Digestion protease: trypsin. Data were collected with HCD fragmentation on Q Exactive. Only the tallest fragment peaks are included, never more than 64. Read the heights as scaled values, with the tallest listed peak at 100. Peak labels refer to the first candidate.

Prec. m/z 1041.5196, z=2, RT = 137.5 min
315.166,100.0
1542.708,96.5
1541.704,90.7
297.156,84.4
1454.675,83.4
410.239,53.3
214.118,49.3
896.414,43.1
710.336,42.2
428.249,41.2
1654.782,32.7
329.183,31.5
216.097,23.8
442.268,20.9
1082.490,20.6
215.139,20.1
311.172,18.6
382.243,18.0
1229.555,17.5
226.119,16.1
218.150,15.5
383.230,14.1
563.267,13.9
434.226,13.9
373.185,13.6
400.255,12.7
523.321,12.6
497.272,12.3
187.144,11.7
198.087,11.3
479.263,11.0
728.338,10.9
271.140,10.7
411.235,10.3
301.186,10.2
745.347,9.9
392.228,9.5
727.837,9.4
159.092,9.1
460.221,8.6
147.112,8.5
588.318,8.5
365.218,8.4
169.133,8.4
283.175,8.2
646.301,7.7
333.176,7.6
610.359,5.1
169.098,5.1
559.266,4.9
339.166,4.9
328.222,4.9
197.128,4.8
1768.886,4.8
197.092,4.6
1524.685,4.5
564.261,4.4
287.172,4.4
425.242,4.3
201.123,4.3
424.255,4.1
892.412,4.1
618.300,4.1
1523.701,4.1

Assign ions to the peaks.
| m/z | ion |
|---|---|
| 147.112 | y1+ |
| 159.092 | imm. W |
| 187.144 | int. TL-CO |
| 197.092 | b2-NH3+ |
| 197.128 | int. TL-H2O |
| 198.087 | int. NT-H2O |
| 201.123 | y2-NH3+ |
| 214.118 | b2+ |
| 215.139 | int. TL |
| 216.097 | int. NT |
| 218.150 | y2+ |
| 226.119 | int. PQ |
| 287.172 | a3+ |
| 297.156 | b3-H2O+ |
| 311.172 | int. NTL-H2O |
| 315.166 | b3+ |
| 328.222 | int. TLI |
| 329.183 | int. NTL |
| 333.176 | y3+ |
| 373.185 | int. PQF |
| 400.255 | a4+ |
| 410.239 | b4-H2O+ |
| 428.249 | b4+ |
| 434.226 | y4+ |
| 442.268 | int. NTLI |
| 460.221 | int. SPQF |
| 523.321 | b5-H2O+ |
| 559.266 | int. PQFW |
| 563.267 | y5+ |
| 610.359 | b6-H2O+ |
| 710.336 | y6+ |
| 727.837 | y11++ |
| 728.338 | y11++ isotope |
| 745.347 | int. PQFWW |
| 892.412 | int. PQFWWF |
| 896.414 | y7+ |
| 1082.490 | y8+ |
| 1229.555 | y9+ |
| 1454.675 | y11+ |
| 1523.701 | y12-H2O+ |
| 1524.685 | y12-NH3+ |
| 1541.704 | y12+ |
| 1542.708 | y12+ isotope |
| 1654.782 | y13+ |

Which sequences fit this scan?
VNTLISPQFWWFETDAK
Estimated probability: 99%

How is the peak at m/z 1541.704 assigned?
Peak m/z 1541.704 -> y12+: the last 12 residues (SPQFWWFETDAK), charge 1+.

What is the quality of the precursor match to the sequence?
The theoretical m/z is 1041.5202, which gives an error of -0.6 ppm.

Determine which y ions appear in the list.
y1, y2, y3, y4, y5, y6, y7, y8, y9, y11, y12 and y13.